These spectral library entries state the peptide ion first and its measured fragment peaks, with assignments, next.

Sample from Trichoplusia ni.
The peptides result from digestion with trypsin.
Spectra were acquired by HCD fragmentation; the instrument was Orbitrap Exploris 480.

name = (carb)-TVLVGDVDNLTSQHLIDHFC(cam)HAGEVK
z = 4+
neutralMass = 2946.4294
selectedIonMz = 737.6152
peak	m/z	intensity	Ion
1	120.08	79	immonium F
2	127.05	84
3	129.10	214	y1-H2O
4	130.09	80	y1-NH3
5	145.06	77	b1
6	147.11	248	y1
7	173.13	97
8	185.17	296
9	187.11	130
10	187.15	226
11	201.13	119
12	213.16	109
13	215.10	78
14	215.14	96
15	218.15	134
16	226.12	830	b2-H2O
17	230.08	91
18	243.14	107	y5-H2O++
19	244.13	366	b2
20	246.18	152	y2
21	272.13	208	int. VGD
22	357.22	563	b3
23	390.19	150
24	403.23	370
25	425.73	102
26	439.73	155
27	516.32	183
28	542.76	103	y9++
29	551.26	102
30	663.39	352
31	664.34	89
32	710.84	79
33	711.34	100
34	765.36	165
35	768.36	99
36	774.42	123
37	779.37	332
38	779.96	84
39	791.45	189
40	800.38	122	y7
41	826.05	90
42	864.76	78
43	878.44	999
44	889.43	100	y15++
45	889.94	158	y15++ 13C
46	920.49	208
47	939.96	527	y16++
48	991.54	374
49	996.49	134	y17++
50	1000.03	540
51	1053.53	118	y18++
52	1054.02	96
53	1074.53	202
54	1084.51	170	y9
55	1091.56	219
56	1102.54	87	y19-NH3++
57	1111.04	241	y19++
58	1120.57	148
59	1177.58	83
60	1199.55	90	y10
61	1203.57	134
62	1220.60	200
63	1246.60	128	y22++
64	1247.09	222	y22++ 13C
$$$$
Assignment confidence: 85%